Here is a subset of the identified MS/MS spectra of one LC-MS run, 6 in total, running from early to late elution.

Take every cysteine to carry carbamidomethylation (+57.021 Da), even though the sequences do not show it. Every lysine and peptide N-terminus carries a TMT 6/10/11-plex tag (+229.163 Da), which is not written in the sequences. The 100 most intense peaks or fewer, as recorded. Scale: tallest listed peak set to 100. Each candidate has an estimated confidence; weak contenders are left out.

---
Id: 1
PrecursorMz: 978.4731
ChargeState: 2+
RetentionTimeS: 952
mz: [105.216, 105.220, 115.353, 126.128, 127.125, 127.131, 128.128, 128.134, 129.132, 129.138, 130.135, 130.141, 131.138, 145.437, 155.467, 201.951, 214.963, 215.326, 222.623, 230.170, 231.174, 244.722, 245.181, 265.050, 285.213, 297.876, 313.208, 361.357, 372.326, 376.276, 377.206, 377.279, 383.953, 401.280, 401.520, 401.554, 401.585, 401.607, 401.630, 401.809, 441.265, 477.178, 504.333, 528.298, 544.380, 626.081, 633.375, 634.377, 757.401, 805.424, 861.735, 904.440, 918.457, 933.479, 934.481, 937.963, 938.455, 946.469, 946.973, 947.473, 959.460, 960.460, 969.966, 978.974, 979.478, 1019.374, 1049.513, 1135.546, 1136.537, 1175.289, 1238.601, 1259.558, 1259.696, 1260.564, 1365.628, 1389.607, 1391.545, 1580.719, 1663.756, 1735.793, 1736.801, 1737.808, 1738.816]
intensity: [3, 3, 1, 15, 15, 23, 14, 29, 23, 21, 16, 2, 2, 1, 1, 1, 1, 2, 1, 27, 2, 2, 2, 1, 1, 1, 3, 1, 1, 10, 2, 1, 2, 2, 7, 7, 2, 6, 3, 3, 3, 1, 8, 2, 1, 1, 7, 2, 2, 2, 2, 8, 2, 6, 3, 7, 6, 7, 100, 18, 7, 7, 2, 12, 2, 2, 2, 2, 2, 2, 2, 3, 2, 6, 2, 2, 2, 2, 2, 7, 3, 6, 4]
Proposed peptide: M[Oxidation]QSTQSDQGDEQK
Estimated probability: 0.90
Intensity explained: 49%
Identified fragments: 376.276 y1, 504.333 y2, 633.375 y3, 805.424 y5, 933.479 y6, 1135.546 y8, 377.206 b1, 441.265 b2-CH4SO, 528.298 b3-CH4SO, 757.401 b5-CH4SO, 959.460 b7-CH4SO, 946.469 parent-CH4SO²⁺, 969.966 parent-NH3²⁺, 230.170 cleaved tag, 126.128 reporter ion, 127.125 reporter ion, 127.131 reporter ion, 128.128 reporter ion, 128.134 reporter ion, 129.132 reporter ion, 129.138 reporter ion, 130.135 reporter ion, 130.141 reporter ion, 131.138 reporter ion, 231.174 cleaved tag iso1, 377.279 y1 iso1, 634.377 y3 iso1, 934.481 y6 iso1, 960.460 b7-CH4SO iso1

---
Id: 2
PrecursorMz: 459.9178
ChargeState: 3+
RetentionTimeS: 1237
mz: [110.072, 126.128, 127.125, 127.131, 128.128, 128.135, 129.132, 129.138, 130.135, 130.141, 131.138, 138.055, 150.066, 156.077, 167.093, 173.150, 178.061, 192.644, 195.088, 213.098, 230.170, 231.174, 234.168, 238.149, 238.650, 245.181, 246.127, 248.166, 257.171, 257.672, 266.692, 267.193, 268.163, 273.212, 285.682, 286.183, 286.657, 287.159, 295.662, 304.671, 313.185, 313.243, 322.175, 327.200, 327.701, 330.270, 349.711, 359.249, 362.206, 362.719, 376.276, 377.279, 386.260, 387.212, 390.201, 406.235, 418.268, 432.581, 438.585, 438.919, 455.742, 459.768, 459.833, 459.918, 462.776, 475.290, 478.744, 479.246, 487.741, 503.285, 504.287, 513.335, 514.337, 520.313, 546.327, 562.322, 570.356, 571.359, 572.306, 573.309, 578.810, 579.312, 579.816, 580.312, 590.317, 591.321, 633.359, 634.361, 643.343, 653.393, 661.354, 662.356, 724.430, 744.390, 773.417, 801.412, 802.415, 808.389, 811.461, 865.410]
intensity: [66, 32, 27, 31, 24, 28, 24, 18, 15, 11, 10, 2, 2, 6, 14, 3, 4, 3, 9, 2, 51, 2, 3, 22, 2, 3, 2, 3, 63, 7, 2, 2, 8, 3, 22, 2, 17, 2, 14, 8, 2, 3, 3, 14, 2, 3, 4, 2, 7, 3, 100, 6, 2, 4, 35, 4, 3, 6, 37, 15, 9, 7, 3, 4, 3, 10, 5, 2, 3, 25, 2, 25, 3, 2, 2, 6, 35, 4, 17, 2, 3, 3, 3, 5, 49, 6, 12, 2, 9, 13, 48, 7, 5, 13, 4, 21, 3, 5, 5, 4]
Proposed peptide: CISAM[Oxidation]GHK
Estimated probability: 0.99
Intensity explained: 82%
Identified fragments: 376.276 y1, 513.335 y2, 257.171 y2²⁺, 570.356 y3, 285.682 y3²⁺, 390.201 b1, 503.285 b2, 590.317 b3, 661.354 b4, 808.389 b5, 865.410 b6, 359.249 y1-NH3, 653.393 y4-CH4SO, 724.430 y5-CH4SO, 811.461 y6-CH4SO, 572.306 b3-H2O, 643.343 b4-H2O, 744.390 b5-CH4SO, 801.412 b6-CH4SO, 362.206 a1, 475.290 a2, 562.322 a3, 633.359 a4, 438.585 parent-CH4SO³⁺, 459.918 parent³⁺, 167.093 int(GH-CO), 195.088 int(GH), 110.072 immonium H, 230.170 cleaved tag, 126.128 reporter ion, 127.125 reporter ion, 127.131 reporter ion, 128.128 reporter ion, 128.135 reporter ion, 129.132 reporter ion, 129.138 reporter ion, 130.135 reporter ion, 130.141 reporter ion, 131.138 reporter ion, 231.174 cleaved tag iso1, 257.672 y2²⁺ iso1, 286.183 y3²⁺ iso1, 377.279 y1 iso1, 438.919 parent-CH4SO³⁺ iso1, 504.287 b2 iso1, 514.337 y2 iso1, 571.359 y3 iso1, 573.309 b3-H2O iso1, 591.321 b3 iso1, 634.361 a4 iso1, 662.356 b4 iso1, 802.415 b6-CH4SO iso1

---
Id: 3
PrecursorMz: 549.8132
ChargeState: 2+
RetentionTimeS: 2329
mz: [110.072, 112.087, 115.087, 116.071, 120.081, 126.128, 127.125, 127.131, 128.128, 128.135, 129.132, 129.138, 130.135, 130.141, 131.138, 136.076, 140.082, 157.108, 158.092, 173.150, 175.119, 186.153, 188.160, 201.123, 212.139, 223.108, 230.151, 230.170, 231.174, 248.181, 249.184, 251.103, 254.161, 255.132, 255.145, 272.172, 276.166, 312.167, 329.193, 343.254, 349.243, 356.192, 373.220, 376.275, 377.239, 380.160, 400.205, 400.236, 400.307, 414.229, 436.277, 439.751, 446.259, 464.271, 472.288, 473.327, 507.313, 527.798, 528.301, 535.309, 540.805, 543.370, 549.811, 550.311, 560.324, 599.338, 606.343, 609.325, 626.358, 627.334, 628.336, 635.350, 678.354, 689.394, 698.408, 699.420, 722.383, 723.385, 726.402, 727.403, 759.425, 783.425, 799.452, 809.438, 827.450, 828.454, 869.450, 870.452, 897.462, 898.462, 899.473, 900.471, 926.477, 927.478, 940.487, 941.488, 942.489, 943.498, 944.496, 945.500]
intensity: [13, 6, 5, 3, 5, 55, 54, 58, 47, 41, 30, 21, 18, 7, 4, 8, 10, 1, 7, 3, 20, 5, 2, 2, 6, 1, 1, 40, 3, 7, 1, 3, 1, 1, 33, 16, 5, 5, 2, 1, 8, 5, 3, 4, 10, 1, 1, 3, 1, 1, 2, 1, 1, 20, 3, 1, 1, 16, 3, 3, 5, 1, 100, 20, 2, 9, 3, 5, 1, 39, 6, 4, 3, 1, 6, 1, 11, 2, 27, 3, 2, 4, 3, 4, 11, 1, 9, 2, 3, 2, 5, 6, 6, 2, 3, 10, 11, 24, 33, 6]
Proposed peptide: FSYVTPR
Estimated probability: 0.99
Intensity explained: 76%
Identified fragments: 175.119 y1, 272.172 y2, 373.220 y3, 472.288 y4, 635.350 y5, 722.383 y6, 377.239 b1, 464.271 b2, 627.334 b3, 726.402 b4, 827.450 b5, 157.108 y1-H2O, 158.092 y1-NH3, 254.161 y2-H2O, 255.145 y2-NH3, 356.192 y3-NH3, 446.259 b2-H2O, 609.325 b3-H2O, 809.438 b5-H2O, 349.243 a1, 436.277 a2, 599.338 a3, 698.408 a4, 799.452 a5, 540.805 parent-H2O²⁺, 549.811 parent²⁺, 201.123 int(VT), 223.108 int(SY-CO), 251.103 int(SY), 112.087 immonium R-NH3, 120.081 immonium F, 136.076 immonium Y, 230.170 cleaved tag, 126.128 reporter ion, 127.125 reporter ion, 127.131 reporter ion, 128.128 reporter ion, 128.135 reporter ion, 129.132 reporter ion, 129.138 reporter ion, 130.135 reporter ion, 130.141 reporter ion, 131.138 reporter ion, 231.174 cleaved tag iso1, 550.311 parent²⁺ iso1, 628.336 b3 iso1, 723.385 y6 iso1, 727.403 b4 iso1, 828.454 b5 iso1

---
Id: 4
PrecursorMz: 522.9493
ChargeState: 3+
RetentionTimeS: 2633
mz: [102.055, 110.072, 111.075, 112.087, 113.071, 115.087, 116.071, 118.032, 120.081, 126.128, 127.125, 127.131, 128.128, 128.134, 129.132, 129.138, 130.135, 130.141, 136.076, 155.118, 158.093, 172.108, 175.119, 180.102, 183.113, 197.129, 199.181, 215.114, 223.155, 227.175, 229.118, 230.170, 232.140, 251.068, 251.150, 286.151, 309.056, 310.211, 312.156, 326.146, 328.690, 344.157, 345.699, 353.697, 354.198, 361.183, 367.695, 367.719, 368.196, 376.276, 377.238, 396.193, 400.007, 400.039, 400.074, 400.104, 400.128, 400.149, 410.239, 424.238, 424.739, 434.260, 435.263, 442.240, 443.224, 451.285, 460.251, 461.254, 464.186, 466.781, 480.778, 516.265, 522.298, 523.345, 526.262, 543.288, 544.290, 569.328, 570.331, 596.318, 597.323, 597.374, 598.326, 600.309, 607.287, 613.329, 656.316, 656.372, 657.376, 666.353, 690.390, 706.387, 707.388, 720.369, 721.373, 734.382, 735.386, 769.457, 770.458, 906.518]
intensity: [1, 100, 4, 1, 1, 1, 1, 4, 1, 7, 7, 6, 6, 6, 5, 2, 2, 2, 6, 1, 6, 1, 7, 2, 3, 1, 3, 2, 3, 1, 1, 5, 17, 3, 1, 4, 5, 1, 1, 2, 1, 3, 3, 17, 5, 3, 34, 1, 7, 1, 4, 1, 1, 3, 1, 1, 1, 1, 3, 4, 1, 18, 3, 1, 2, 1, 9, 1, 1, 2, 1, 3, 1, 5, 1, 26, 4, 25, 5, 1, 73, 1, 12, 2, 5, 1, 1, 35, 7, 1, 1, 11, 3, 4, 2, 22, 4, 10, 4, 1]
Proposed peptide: FGYHIIM[Oxidation]VEGR
Estimated probability: 0.99
Intensity explained: 86%
Identified fragments: 175.119 y1, 232.140 y2, 361.183 y3, 460.251 y4, 607.287 y5, 720.369 y6, 377.238 b1, 434.260 b2, 597.323 b3, 734.382 b4, 367.695 b4²⁺, 424.238 b5²⁺, 480.778 b6²⁺, 158.093 y1-NH3, 215.114 y2-NH3, 344.157 y3-NH3, 442.240 y4-H2O, 443.224 y4-NH3, 543.288 y5-CH4SO, 656.372 y6-CH4SO, 769.457 y7-CH4SO, 906.518 y8-CH4SO, 569.328 a3, 706.387 a4, 199.181 int(II-CO), 223.155 int(HI-CO), 227.175 int(II), 229.118 int(VE), 251.150 int(HI), 102.055 immonium E, 110.072 immonium H, 112.087 immonium R-NH3, 120.081 immonium F, 136.076 immonium Y, 230.170 cleaved tag, 126.128 reporter ion, 127.125 reporter ion, 127.131 reporter ion, 128.128 reporter ion, 128.134 reporter ion, 129.132 reporter ion, 129.138 reporter ion, 130.135 reporter ion, 130.141 reporter ion, 111.075 immonium H iso1, 368.196 b4²⁺ iso1, 424.739 b5²⁺ iso1, 435.263 b2 iso1, 461.254 y4 iso1, 544.290 y5-CH4SO iso1, 570.331 a3 iso1, 598.326 b3 iso1, 657.376 y6-CH4SO iso1, 707.388 a4 iso1, 721.373 y6 iso1, 735.386 b4 iso1, 770.458 y7-CH4SO iso1

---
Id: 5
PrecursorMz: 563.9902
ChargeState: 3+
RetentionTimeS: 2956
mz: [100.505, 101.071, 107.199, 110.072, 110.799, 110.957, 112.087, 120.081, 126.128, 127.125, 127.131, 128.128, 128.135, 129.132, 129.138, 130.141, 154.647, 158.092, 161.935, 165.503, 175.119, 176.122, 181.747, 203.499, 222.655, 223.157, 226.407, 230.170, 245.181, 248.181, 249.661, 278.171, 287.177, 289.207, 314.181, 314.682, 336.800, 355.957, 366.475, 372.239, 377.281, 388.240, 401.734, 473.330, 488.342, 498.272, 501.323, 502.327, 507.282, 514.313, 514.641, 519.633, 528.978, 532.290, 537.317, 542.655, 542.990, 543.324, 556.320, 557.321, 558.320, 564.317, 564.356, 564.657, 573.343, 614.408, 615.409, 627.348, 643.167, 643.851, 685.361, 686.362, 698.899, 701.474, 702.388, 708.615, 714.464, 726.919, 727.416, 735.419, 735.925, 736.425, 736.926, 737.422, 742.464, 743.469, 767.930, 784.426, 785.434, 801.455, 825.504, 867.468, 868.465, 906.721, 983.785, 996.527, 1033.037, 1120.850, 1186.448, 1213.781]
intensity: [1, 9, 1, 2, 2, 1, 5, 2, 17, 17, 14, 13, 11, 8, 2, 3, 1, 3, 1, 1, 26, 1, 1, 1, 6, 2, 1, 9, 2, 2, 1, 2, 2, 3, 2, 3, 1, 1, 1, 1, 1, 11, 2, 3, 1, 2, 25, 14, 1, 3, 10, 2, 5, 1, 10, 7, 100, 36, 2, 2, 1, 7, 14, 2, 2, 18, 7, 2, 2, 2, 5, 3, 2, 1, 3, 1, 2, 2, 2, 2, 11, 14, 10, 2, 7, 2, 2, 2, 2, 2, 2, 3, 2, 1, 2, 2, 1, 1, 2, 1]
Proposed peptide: SALLQM[Oxidation]VEELRR
Estimated probability: 0.99
Intensity explained: 47%
Identified fragments: 175.119 y1, 222.655 y3²⁺, 573.343 y4, 287.177 y4²⁺, 702.388 y5, 801.455 y6, 388.240 b2, 501.323 b3, 614.408 b4, 742.464 b5, 158.092 y1-NH3, 556.320 y4-NH3, 278.171 y4-H2O²⁺, 685.361 y5-NH3, 784.426 y6-NH3, 825.504 b6-CH4SO, 289.207 a1, 473.330 a3, 542.655 parent-CH4SO³⁺, 101.071 immonium Q, 112.087 immonium R-NH3, 230.170 cleaved tag, 126.128 reporter ion, 127.125 reporter ion, 127.131 reporter ion, 128.128 reporter ion, 128.135 reporter ion, 129.132 reporter ion, 129.138 reporter ion, 130.141 reporter ion, 176.122 y1 iso1, 223.157 y3²⁺ iso1, 502.327 b3 iso1, 615.409 b4 iso1, 686.362 y5-NH3 iso1, 743.469 b5 iso1, 785.434 y6-NH3 iso1

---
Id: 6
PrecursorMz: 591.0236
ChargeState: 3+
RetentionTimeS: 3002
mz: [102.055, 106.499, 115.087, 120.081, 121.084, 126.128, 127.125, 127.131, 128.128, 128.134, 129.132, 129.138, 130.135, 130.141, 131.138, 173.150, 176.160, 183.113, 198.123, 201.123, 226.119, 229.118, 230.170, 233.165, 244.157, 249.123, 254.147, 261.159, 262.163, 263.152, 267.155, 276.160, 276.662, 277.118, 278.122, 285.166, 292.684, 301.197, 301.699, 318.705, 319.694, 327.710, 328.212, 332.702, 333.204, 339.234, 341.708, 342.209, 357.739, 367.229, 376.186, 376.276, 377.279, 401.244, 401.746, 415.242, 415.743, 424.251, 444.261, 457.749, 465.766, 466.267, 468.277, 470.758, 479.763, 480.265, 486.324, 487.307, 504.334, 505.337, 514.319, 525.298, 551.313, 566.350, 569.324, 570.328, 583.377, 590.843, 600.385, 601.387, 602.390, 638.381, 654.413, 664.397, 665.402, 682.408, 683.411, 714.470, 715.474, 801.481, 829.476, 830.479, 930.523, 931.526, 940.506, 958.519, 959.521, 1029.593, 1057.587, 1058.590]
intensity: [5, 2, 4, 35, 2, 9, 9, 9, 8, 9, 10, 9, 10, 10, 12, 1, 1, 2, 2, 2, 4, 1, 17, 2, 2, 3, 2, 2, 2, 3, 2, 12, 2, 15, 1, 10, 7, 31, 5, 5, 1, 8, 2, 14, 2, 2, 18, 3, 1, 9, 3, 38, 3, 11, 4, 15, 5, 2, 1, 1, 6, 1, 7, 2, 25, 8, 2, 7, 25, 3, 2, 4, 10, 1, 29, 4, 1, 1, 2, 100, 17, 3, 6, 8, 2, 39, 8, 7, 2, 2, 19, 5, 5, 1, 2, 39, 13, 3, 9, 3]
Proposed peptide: HTTIFEVLPQK
Estimated probability: 0.99
Intensity explained: 91%
Identified fragments: 376.276 y1, 504.334 y2, 601.387 y3, 301.197 y3²⁺, 714.470 y4, 357.739 y4²⁺, 367.229 b1, 468.277 b2, 569.324 b3, 285.166 b3²⁺, 682.408 b4, 341.708 b4²⁺, 829.476 b5, 415.242 b5²⁺, 958.519 b6, 479.763 b6²⁺, 1057.587 b7, 486.324 y2-H2O, 487.307 y2-NH3, 244.157 y2-NH3²⁺, 583.377 y3-H2O, 292.684 y3-NH3²⁺, 551.313 b3-H2O, 276.160 b3-H2O²⁺, 664.397 b4-H2O, 332.702 b4-H2O²⁺, 940.506 b6-H2O, 470.758 b6-H2O²⁺, 339.234 a1, 654.413 a4, 801.481 a5, 930.523 a6, 1029.593 a7, 198.123 int(PQ-CO), 201.123 int(EV-CO), 226.119 int(PQ), 229.118 int(EV), 233.165 int(IF-CO), 249.123 int(FE-CO), 261.159 int(IF), 277.118 int(FE), 376.186 int(FEV), 102.055 immonium E, 120.081 immonium F, 230.170 cleaved tag, 126.128 reporter ion, 127.125 reporter ion, 127.131 reporter ion, 128.128 reporter ion, 128.134 reporter ion, 129.132 reporter ion, 129.138 reporter ion, 130.135 reporter ion, 130.141 reporter ion, 131.138 reporter ion, 121.084 immonium F iso1, 276.662 b3-H2O²⁺ iso1, 278.122 int(FE) iso1, 301.699 y3²⁺ iso1, 333.204 b4-H2O²⁺ iso1, 342.209 b4²⁺ iso1, 377.279 y1 iso1, 415.743 b5²⁺ iso1, 480.265 b6²⁺ iso1, 505.337 y2 iso1, 570.328 b3 iso1, 602.390 y3 iso1, 665.402 b4-H2O iso1, 683.411 b4 iso1, 715.474 y4 iso1, 830.479 b5 iso1, 931.526 a6 iso1, 959.521 b6 iso1, 1058.590 b7 iso1

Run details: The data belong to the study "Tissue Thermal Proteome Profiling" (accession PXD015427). Sample source (organism): Rattus norvegicus. Thermal proteome profiling is applied to tissues from animals dosed with the histone deacetylase inhibitor panobinostat, and to whole blood, to map proteome-wide thermal stability and organ-specific target and off-target engagement. Samples heated across a temperature range are multiplexed with TMT10 labels, so each run holds several temperature points. The protease here was trypsin. Fragmentation: HCD; instrument: Q Exactive.